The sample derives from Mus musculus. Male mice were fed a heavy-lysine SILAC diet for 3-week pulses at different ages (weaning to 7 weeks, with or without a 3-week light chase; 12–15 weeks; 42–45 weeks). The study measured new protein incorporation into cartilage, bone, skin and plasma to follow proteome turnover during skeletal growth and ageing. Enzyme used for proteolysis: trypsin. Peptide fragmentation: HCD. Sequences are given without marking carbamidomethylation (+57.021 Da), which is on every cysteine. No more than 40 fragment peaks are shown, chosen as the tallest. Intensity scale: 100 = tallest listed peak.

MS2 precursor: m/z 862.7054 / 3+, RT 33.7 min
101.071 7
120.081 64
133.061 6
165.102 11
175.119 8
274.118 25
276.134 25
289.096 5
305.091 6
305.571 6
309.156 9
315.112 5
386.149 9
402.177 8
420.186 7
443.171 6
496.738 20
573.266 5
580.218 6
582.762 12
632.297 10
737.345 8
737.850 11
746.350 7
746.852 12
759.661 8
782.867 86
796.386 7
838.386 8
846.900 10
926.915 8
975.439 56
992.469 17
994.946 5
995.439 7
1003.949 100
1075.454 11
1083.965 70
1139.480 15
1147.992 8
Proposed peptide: GSFQCGPCQPGFVGDQTSGCQRR
Confidence in the match: 99%
Theoretical neutral mass: 2585.0958 Da
Cleavages seen: 11 of 22
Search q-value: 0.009
Neutral mass: 2585.094 Da
Residues whose order the peaks leave open: G1-F3, P10-F12, G14-D15, Q16-R22
Labelled peaks:
101.071 7 imm. Q
120.081 64 imm. F
133.061 6 none
165.102 11 none
175.119 8 y1+
274.118 25 b3-H2O+
276.134 25 FQ internal
289.096 5 QC internal
305.091 6 SGC internal
305.571 6 none
309.156 9 none
315.112 5 CGP internal
386.149 9 PCQ internal
402.177 8 b4-H2O+
420.186 7 b4+
443.171 6 QCGP internal
496.738 20 y8++
573.266 5 PGFVGD internal
580.218 6 b5+
582.762 12 y10++
632.297 10 y11++
737.345 8 none
737.850 11 none
746.350 7 none
746.852 12 none
759.661 8 none
782.867 86 y14++
796.386 7 none
838.386 8 y15-NH3++
846.900 10 y15++
926.915 8 y16++
975.439 56 y17++
992.469 17 y8+
994.946 5 y18-H2O++
995.439 7 y18-NH3++
1003.949 100 y18++
1075.454 11 y19-NH3++
1083.965 70 y19++
1139.480 15 y20-NH3++
1147.992 8 y20++